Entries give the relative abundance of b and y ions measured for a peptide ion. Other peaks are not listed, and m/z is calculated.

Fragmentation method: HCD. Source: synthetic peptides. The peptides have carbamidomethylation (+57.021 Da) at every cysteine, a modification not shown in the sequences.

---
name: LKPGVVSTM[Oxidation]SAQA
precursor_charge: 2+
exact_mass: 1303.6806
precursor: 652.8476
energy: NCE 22
masses: [242.186, 1063.509, 608.324, 1087.582, 218.114, 495.329, 544.294, 711.298, 289.151, 810.366, 929.512, 1016.544, 376.183, 508.776, 624.266, 681.429, 782.477, 596.306]
heights: [1000, 850, 780, 580, 550, 90, 80, 80, 70, 70, 70, 60, 40, 40, 40, 40, 30, 20]
ion: ["b2+", "y11+", "b12++", "b11+", "y2+", "b5+", "b11++", "y7+", "y3+", "y8+", "b9+", "b10+", "y4+", "b10++", "y6+", "b7+", "b8+", "y12++"]

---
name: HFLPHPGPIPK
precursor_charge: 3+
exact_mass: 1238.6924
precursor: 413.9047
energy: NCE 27
masses: [498.774, 304.692, 244.166, 608.377, 632.330, 393.706, 398.219, 316.669, 285.135, 495.271, 511.324, 147.113, 442.232, 421.748, 454.302, 551.824, 373.221, 842.488, 478.290, 786.405, 227.655, 547.301, 745.436]
heights: [1000, 940, 760, 720, 530, 510, 440, 410, 320, 260, 220, 150, 130, 120, 100, 70, 60, 50, 40, 30, 20, 20, 10]
ion: ["b9++", "y6++", "y2+", "y6+", "b5+", "b7++", "b3+", "b5++", "b2+", "b4+", "y5+", "y1+", "b8++", "y8++", "y4+", "y10++", "y7++", "y8+", "y9++", "b7+", "y4++", "b10++", "y7+"]

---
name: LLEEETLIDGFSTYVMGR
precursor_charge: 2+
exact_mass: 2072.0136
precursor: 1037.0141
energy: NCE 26
masses: [1132.509, 1245.593, 1017.482, 828.435, 813.392, 941.519, 715.351, 1358.677, 363.181, 232.140, 462.249, 1459.725, 614.303, 960.461, 227.175, 485.261, 625.313, 726.360, 1056.546, 356.218, 175.119, 1588.768, 923.930, 1260.636, 1717.810, 1710.847]
heights: [1000, 650, 460, 360, 260, 250, 240, 230, 210, 170, 150, 150, 100, 100, 90, 90, 90, 90, 80, 70, 50, 50, 40, 40, 20, 10]
ion: ["y10+", "y11+", "y9+", "b7+", "y7+", "b8+", "b6+", "y12+", "y3+", "y2+", "y4+", "y13+", "b5+", "y8+", "b2+", "b4+", "y5+", "y6+", "b9+", "b3+", "y1+", "y14+", "y16++", "b11+", "y15+", "b15+"]

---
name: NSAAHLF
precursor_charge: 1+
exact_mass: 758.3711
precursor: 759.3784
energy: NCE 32
masses: [481.215, 594.299, 416.229, 273.119, 344.156, 202.082, 487.266, 558.303]
heights: [1000, 520, 470, 190, 180, 150, 100, 70]
ion: ["b5+", "b6+", "y3+", "b3+", "b4+", "b2+", "y4+", "y5+"]

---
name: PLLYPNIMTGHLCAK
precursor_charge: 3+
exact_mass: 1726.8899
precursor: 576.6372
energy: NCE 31
masses: [621.310, 211.144, 786.393, 702.842, 917.433, 324.228, 698.387, 685.345, 487.292, 1241.613, 378.181, 1030.517, 491.265, 811.471, 1144.560, 572.784, 628.324, 759.384, 393.700, 459.220, 147.113, 218.150, 314.665, 343.176, 515.762, 815.926, 584.344]
heights: [1000, 520, 410, 340, 330, 260, 220, 190, 160, 150, 130, 110, 100, 100, 70, 60, 60, 60, 50, 50, 40, 40, 40, 30, 30, 30, 20]
ion: ["y11++", "b2+", "y7+", "y12++", "y8+", "b3+", "b6+", "y6+", "b4+", "y11+", "y3+", "y9+", "y4+", "b7+", "y10+", "y10++", "y5+", "y13++", "y7++", "y8++", "y1+", "y2+", "y5++", "y6++", "y9++", "y14++", "b5+"]

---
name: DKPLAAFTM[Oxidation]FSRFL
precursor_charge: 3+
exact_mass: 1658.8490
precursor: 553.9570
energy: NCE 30
masses: [669.372, 522.303, 596.340, 816.407, 132.102, 917.455, 525.303, 743.409, 244.129, 459.231, 279.170, 408.707, 844.456, 335.190, 435.271, 422.732, 454.266, 1064.523, 1135.560]
heights: [1000, 490, 390, 350, 340, 190, 180, 160, 140, 140, 130, 110, 80, 70, 60, 50, 50, 50, 50]
ion: ["y5+", "y4+", "b6+", "y6+", "y1+", "y7+", "b5+", "b7+", "b2+", "y7++", "y2+", "y6++", "b8+", "y5++", "y3+", "b8++", "b4+", "y8+", "y9+"]

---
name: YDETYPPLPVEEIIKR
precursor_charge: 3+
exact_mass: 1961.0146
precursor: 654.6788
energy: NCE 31
masses: [645.893, 983.588, 279.098, 492.298, 1193.725, 597.366, 787.467, 175.119, 408.140, 1290.778, 509.188, 658.425, 727.424, 886.536, 1096.672, 529.382, 548.840, 672.251]
heights: [1000, 220, 150, 130, 90, 60, 50, 40, 40, 40, 30, 30, 30, 30, 30, 20, 20, 20]
ion: ["y11++", "y8+", "b2+", "y8++", "y10+", "y10++", "y6+", "y1+", "b3+", "y11+", "b4+", "y5+", "y12++", "y7+", "y9+", "y4+", "y9++", "b5+"]

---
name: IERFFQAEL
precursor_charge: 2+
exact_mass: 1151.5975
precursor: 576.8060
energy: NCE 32
masses: [243.134, 892.468, 821.430, 1021.510, 132.102, 693.372, 411.219, 399.235, 446.737, 546.303, 910.478, 1039.521, 261.145, 347.190, 332.182, 511.259, 460.240]
heights: [1000, 990, 950, 590, 470, 460, 240, 190, 120, 120, 110, 90, 70, 40, 30, 20, 10]
ion: ["b2+", "b7+", "b6+", "b8+", "y1+", "b5+", "b6++", "b3+", "b7++", "b4+", "y7+", "y8+", "y2+", "b5++", "y3+", "b8++", "y4+"]

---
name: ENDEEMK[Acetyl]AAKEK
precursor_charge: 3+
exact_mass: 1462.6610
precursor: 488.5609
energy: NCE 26
masses: [488.760, 276.155, 610.795, 424.239, 553.282, 358.719, 147.113, 546.325, 273.666, 667.816, 716.430, 847.471, 475.287, 238.147, 244.093, 404.250, 976.513]
heights: [1000, 670, 600, 410, 260, 220, 170, 170, 140, 120, 70, 70, 60, 50, 50, 50, 10]
ion: ["y8++", "y2+", "y10++", "y7++", "y9++", "y6++", "y1+", "y5+", "y5++", "y11++", "y6+", "y7+", "y4+", "y4++", "b2+", "y3+", "y8+"]

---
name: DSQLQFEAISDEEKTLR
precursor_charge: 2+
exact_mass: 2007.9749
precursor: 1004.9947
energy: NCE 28
masses: [977.490, 1161.611, 1437.722, 1290.654, 331.125, 444.209, 1090.574, 839.936, 719.336, 947.481, 572.267, 775.431, 783.394, 890.458, 919.416, 1565.781, 389.251, 517.346, 848.378, 1032.500, 175.119, 903.965]
heights: [1000, 615, 615, 539, 461, 461, 461, 385, 308, 308, 231, 231, 231, 231, 231, 231, 154, 154, 154, 154, 77, 77]
ion: ["y8+", "y10+", "y12+", "y11+", "b3+", "b4+", "y9+", "y14++", "b6+", "y16++", "b5+", "y6+", "y13++", "y7+", "b8+", "y13+", "y3+", "y4+", "b7+", "b9+", "y1+", "y15++"]

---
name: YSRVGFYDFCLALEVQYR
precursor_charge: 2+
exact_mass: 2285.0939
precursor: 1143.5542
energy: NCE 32
masses: [988.452, 1298.656, 565.309, 1135.521, 175.119, 1721.799, 407.204, 1780.836, 878.473, 1151.588, 1413.683, 694.352, 1576.746, 466.241, 1879.905, 807.436, 1479.673, 740.340, 1018.507, 1592.757, 1820.868, 873.425, 1408.635, 338.182, 506.272, 991.557, 1723.815, 251.103, 648.279, 861.403, 1295.551]
heights: [1000, 820, 350, 320, 250, 210, 180, 150, 140, 130, 130, 110, 110, 100, 90, 80, 80, 70, 70, 70, 70, 60, 60, 50, 50, 50, 40, 30, 30, 30, 30]
ion: ["b8+", "y10+", "y4+", "b9+", "y1+", "b14+", "b3+", "y14+", "y7+", "y9+", "y11+", "y5+", "y12+", "y3+", "y15+", "y6+", "b12+", "b12++", "y16++", "b13+", "b15+", "b7+", "b11+", "y2+", "b4+", "y8+", "y13+", "b2+", "b10++", "b14++", "b10+"]

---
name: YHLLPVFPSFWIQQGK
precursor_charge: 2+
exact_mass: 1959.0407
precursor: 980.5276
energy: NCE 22
masses: [527.298, 1433.758, 414.214, 301.130, 1090.568, 870.487, 1546.842, 723.419, 1237.636, 1659.926, 898.996, 460.251, 204.134, 332.193, 573.336, 717.382, 907.475]
heights: [1000, 750, 490, 270, 170, 150, 100, 80, 80, 50, 40, 30, 20, 10, 10, 10, 10]
ion: ["b4+", "y12+", "b3+", "b2+", "y9+", "b7+", "y13+", "b6+", "y10+", "y14+", "y15++", "y4+", "y2+", "y3+", "y5+", "y12++", "b15++"]